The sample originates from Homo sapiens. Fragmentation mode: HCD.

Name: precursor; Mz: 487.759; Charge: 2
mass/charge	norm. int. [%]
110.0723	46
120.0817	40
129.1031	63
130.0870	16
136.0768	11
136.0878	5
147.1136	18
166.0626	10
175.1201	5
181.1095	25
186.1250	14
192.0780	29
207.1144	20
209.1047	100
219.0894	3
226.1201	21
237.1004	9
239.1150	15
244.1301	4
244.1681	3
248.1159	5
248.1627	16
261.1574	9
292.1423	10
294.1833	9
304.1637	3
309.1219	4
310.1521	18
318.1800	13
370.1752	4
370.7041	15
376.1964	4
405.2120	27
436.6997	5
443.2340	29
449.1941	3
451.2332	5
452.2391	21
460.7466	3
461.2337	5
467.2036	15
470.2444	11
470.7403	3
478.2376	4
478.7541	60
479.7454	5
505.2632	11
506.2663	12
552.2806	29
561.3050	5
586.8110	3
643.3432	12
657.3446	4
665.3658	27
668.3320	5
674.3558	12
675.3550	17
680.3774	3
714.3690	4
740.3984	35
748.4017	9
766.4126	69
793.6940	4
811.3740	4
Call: AHTLFSGNK [near certain]
Formula: C43H67N13O13 | Calculated mass: 973.4981 Da | Backbone bonds with an ion: 8 of 8 | Protein's organism: Homo sapiens | Observed mass: 973.503 Da | Order not fixed by the main ion series: none
Fragment matches:
209.1047: b2+
766.4126: y7+
129.1031: y1-H2O+
478.7541: prec-H2O++
110.0723: immonium H
120.0817: immonium F
443.2340: y8-H2O++
552.2806: y5+
665.3658: y6+
405.2120: y4+
181.1095: a2+
452.2391: y8++
147.1136: y1+
310.1521: b3+
130.0870: y1-NH3+
239.1150: int HT
318.1800: y3+
292.1423: b3-H2O+
748.4017: y7-H2O+
261.1574: y2+
811.3740: b8-NH3+
657.3446: b6+
244.1301: y2-NH3+
714.3690: b7+